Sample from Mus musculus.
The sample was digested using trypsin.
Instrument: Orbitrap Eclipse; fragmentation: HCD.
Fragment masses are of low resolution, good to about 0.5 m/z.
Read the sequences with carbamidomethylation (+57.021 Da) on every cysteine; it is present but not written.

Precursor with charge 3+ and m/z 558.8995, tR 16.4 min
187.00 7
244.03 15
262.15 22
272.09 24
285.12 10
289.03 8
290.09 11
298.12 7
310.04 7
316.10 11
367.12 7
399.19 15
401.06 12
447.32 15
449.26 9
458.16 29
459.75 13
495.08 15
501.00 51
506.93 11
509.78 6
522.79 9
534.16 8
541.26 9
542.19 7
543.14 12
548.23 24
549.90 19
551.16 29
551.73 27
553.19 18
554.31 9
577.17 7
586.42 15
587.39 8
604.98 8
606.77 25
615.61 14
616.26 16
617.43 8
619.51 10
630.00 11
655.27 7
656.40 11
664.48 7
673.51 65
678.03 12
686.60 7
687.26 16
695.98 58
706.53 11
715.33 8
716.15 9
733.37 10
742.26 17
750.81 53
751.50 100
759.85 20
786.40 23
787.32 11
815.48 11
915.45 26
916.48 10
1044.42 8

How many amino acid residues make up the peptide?
Residue count: 14.

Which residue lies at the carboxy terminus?
K = lysine.

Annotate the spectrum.
y2 = 262.15, y3 = 399.19, y5 = 673.51, y6 = 786.40, y7 = 915.45, y8 = 1044.42, y8 2+ = 522.79, y9 2+ = 551.16, y10 2+ = 616.26, y11 2+ = 695.98, y12 2+ = 759.85, b3 = 285.12, y4-H2O = 541.26, y5-H2O = 655.27, y12-H2O 2+ = 750.81, b7-H2O = 742.26, b10-H2O 2+ = 549.90, b11-H2O 2+ = 630.00, precursor-H2O 3+ = 553.19, y6 iso1 = 787.32, y7 iso1 = 916.48

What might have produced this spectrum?
GVQCEGEEINCHDK - 0.99

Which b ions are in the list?
b3.